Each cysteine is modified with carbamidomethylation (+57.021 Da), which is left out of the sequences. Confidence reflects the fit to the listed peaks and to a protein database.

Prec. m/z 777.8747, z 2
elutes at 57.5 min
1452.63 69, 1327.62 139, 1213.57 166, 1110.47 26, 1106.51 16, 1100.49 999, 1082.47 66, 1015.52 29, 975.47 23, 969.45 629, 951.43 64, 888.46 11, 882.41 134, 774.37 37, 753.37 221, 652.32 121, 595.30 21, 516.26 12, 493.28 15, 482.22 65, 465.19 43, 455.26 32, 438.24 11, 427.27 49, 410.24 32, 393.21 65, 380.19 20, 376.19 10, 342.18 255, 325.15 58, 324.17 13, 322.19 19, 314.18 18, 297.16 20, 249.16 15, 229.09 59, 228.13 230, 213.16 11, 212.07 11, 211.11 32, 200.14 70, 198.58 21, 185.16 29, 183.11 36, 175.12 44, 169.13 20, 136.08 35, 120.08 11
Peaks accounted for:
120.08 → imm(F)
175.12 → y(1)
200.14 → a(2)
211.11 → b(2)-NH3
228.13 → b(2)
229.09 → int. NN
314.18 → a(3)
322.19 → y(2)
324.17 → b(3)-H2O
325.15 → b(3)-NH3
342.18 → b(3)
427.27 → a(4)
438.24 → b(4)-NH3
455.26 → b(4)
465.19 → y(3)-NH3
482.22 → y(3)
595.30 → y(4)
652.32 → y(5)
753.37 → y(6)
882.41 → y(7)
951.43 → y(8)-H2O
969.45 → y(8)
1082.47 → y(9)-H2O
1100.49 → y(9)
1213.57 → y(10)
1327.62 → y(11)
Shortlist:
- LNNIMSETGICFR (0.99)
Modifications: only the fixed ones
Molecular formula: C65H107N19O21S2
Calculated monoisotopic mass: 1553.7330 Da
Error: +1.2 ppm
Explained intensity: 86%
Bonds covered: 11 of 12
Measured neutral mass: 1553.735 Da

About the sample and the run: Sample conditions: organism: Treponema phagedenis; material: cell pellet. Digest: trypsin. The spectra were recorded on Q Exactive.